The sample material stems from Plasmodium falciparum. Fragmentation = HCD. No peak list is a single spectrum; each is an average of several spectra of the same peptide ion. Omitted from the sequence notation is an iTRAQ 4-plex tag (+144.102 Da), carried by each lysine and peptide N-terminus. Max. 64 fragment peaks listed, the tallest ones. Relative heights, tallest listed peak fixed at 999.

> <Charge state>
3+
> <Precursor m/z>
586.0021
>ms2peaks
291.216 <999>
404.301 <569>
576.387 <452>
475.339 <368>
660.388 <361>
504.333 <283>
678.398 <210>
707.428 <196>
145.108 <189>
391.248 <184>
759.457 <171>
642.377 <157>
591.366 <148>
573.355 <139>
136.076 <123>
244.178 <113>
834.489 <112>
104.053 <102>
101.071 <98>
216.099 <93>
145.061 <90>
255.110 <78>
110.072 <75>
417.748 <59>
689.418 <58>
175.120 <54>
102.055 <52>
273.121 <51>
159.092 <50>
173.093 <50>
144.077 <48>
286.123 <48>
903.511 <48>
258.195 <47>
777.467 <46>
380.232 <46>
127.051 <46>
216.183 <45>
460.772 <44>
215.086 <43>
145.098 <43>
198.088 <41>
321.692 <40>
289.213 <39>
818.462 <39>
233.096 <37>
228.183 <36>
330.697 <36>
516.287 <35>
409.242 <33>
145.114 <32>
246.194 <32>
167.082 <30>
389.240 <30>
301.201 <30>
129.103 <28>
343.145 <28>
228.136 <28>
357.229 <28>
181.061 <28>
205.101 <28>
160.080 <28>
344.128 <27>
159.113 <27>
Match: VFLSSVGSQMTAIK
Match probability: 99%
Chemical formula: C73[13C]6H134N18[15N]2O22S | Intensity explained: 80% | Organism: Plasmodium falciparum
Peak assignments: {"291.216": "y1", "404.301": "y2", "475.339": "y3", "576.387": "y4", "707.428": "y5", "244.178": "b1", "391.248": "b2", "504.333": "b3", "591.366": "b4", "678.398": "b5", "777.467": "b6", "834.489": "b7", "689.418": "y5-H2O", "818.462": "y6-NH3", "409.242": "y6-H2O^2", "573.355": "b4-H2O", "660.388": "b5-H2O", "759.457": "b6-H2O", "903.511": "b8-H2O", "216.183": "a1", "127.051": "int(GS-H2O)", "145.061": "int(GS)", "145.098": "int(TA-CO)", "173.093": "int(TA)", "198.088": "int(SQ-H2O)", "205.101": "int(MT-CO)", "215.086": "int(MT-H2O)", "216.099": "int(SQ)", "233.096": "int(MT)", "255.110": "int(GSQ-H2O)", "273.121": "int(GSQ)", "101.071": "imm. Q", "104.053": "imm. M", "145.108": "tag ion"}